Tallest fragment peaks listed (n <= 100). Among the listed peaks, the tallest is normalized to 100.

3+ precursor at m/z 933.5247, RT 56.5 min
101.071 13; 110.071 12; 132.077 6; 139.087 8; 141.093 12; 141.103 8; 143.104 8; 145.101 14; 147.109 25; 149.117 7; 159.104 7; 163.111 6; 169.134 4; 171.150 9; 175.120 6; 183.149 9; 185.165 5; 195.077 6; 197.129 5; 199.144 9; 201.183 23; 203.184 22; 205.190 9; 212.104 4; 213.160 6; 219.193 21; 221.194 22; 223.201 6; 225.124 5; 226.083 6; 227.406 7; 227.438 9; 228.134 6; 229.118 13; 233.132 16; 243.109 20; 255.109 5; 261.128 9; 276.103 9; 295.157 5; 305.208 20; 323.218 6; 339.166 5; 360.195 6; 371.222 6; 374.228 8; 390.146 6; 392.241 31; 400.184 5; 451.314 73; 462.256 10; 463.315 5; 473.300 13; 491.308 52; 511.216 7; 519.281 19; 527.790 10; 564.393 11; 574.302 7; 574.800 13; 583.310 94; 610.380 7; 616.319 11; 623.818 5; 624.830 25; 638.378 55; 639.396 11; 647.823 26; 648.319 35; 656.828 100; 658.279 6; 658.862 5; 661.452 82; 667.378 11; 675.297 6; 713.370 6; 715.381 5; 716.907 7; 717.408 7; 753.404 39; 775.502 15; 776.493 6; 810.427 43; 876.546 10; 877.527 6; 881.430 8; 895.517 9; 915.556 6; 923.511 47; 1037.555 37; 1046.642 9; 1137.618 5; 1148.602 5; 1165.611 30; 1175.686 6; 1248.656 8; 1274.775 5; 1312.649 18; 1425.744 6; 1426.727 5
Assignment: (+304.21)-SVFN(+0.98)GLNQM(+15.99)IVVELGTNPLK(+304.21)
Match confidence: very strong
Mods: an iTRAQ 8-plex tag on the N-terminus, deamidation on N4, oxidation on M9 and an iTRAQ 8-plex tag on K20; Error: +0.5 ppm; Share of listed intensity explained: 43%; Bonds covered: 18 of 19; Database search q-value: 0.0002; Observed mass: 2797.552 Da
Annotated peaks: y1 451.314, y2 564.393, y3 661.452, y4 775.502, y5 876.546, y7 1046.642, y8 1175.686, y9 1274.775, b1 392.241, b2 491.308, b3 638.378, b4 753.404, b5 810.427, b6 923.511, b7 1037.555, b8 1165.611, b9 1312.649, b10 1425.744, y6-H2O 915.556, b2-H2O 473.300, b8-NH3 1148.602, b9-CH4SO 1248.656, a2 463.315, a3 610.380, a6 895.517, a8 1137.618, int(M(+15.99)IV) 360.195, int(NQM(+15.99)) 390.146, int(N(+0.98)GLN) 400.184, imm Q 101.071

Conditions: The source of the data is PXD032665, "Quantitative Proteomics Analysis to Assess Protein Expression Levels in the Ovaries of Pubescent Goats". The sample was sourced from Capra hircus. Conditions of this sample: strain: Anhui white goat; material: ovary; itraq mix: prepubertal and pubertal ovaries. Cleavage enzyme: trypsin. Instrument for these spectra: Q Exactive HF.